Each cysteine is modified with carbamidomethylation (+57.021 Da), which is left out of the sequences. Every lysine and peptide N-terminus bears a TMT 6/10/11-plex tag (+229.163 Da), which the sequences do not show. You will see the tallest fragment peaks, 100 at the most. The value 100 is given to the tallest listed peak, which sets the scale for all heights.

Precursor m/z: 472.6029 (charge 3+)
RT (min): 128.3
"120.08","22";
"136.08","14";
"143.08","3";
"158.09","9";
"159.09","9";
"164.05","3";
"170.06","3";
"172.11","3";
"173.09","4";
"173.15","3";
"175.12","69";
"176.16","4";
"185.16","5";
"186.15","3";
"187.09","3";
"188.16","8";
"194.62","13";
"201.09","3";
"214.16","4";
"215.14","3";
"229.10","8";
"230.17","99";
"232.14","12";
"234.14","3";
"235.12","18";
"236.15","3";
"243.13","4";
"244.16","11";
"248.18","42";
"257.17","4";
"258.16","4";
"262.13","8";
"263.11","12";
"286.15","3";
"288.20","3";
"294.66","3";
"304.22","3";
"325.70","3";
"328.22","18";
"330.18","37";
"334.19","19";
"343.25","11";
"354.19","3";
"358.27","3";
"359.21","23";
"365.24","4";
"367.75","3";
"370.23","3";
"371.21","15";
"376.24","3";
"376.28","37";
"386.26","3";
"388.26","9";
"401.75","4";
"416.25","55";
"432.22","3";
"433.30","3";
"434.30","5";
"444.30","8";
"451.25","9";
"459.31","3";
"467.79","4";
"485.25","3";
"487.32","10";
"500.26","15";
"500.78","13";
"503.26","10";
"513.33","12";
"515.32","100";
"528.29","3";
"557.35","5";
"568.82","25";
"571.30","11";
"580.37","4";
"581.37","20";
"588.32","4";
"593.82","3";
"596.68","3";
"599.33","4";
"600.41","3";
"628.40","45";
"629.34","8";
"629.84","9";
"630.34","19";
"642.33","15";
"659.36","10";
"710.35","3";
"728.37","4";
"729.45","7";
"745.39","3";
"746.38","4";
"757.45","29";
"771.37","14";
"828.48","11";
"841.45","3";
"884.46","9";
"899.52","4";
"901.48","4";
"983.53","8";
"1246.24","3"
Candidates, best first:
1. WVIEAAEGRR 99%
Modifications: only the fixed ones
Mass error: -1.1 ppm
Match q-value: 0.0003
Protein: Seizure 6-like protein 2 (SEZ6L2, Q6UXD5)
Protein positions: 378-387
Precursor neutral mass: 1414.787 Da
Order not shown by the fragments: G8-R9
Assignments: 143.08: int(AA) | 158.09: y1-NH3 | 159.09: Imm-W | 173.09: int(EA-CO) | 175.12: y1 | 194.62: y3++ | 201.09: int(EA) | 215.14: int(IE-CO) | 230.17: whole tag | 243.13: int(IE) | 286.15: y5-NH3++ | 294.66: y5++ | 330.18: y6++ | 334.19: y9+++ | 370.23: y3-H2O | 371.21: y3-NH3 | 388.26: a1 | 416.25: b1 | 451.25: y8++ | 487.32: a2 | 500.26: y4-NH3 | 500.78: y9++ | 515.32: b2 | 571.30: y5-NH3 | 588.32: y5 | 600.41: a3 | 628.40: b3 | 642.33: y6-NH3 | 659.36: y6 | 729.45: a4 | 757.45: b4 | 771.37: y7-NH3 | 828.48: b5 | 884.46: y8-NH3 | 899.52: b6 | 901.48: y8 | 983.53: y9-NH3

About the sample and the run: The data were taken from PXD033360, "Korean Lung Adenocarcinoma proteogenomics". This sample is of Homo sapiens origin. Experimental condition: material: lung tissue; clinical group: never-smoker lung adenocarcinoma without EGFR or ALK alteration; extract: tryptic peptides, high-pH reversed-phase fraction, global proteome; fraction: 8. The proteins were cleaved with trypsin. Setup: Q Exactive, HCD.